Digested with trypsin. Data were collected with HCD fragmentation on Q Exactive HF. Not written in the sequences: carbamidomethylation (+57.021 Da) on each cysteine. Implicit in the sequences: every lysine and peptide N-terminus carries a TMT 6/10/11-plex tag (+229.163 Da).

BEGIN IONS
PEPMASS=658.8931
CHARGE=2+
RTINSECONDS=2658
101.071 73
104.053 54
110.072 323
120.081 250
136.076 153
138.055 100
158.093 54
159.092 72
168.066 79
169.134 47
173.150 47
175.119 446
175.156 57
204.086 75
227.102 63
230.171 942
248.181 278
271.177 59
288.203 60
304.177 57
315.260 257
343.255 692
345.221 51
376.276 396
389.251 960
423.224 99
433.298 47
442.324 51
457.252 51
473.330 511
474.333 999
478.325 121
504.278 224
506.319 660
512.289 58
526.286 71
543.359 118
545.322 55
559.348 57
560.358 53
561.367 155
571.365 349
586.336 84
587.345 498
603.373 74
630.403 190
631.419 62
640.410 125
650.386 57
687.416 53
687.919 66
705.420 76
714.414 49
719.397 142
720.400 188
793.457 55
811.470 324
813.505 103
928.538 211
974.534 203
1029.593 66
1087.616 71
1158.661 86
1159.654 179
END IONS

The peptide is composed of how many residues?
Number of residues: 9.

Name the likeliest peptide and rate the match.
LYPPLN(deam)TIR - very high, 99%

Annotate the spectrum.
136.076: Imm-Y; 158.093: y(1)-NH3; 175.119: y(1); 230.171: cleaved tag; 271.177: y(2)-NH3; 288.203: y(2); 315.260: a(1); 343.255: b(1); 389.251: y(3); 423.224: internal PPLN(deam); 478.325: a(2); 504.278: y(4); 506.319: b(2); 603.373: b(3); 650.386: prec-NH3^2+; 714.414: y(6); 793.457: y(7)-H2O; 811.470: y(7); 813.505: b(5); 928.538: b(6); 974.534: y(8); 1029.593: b(7)

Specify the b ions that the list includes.
b1, b2, b3, b5, b6 and b7.

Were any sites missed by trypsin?
Missed sites: 0.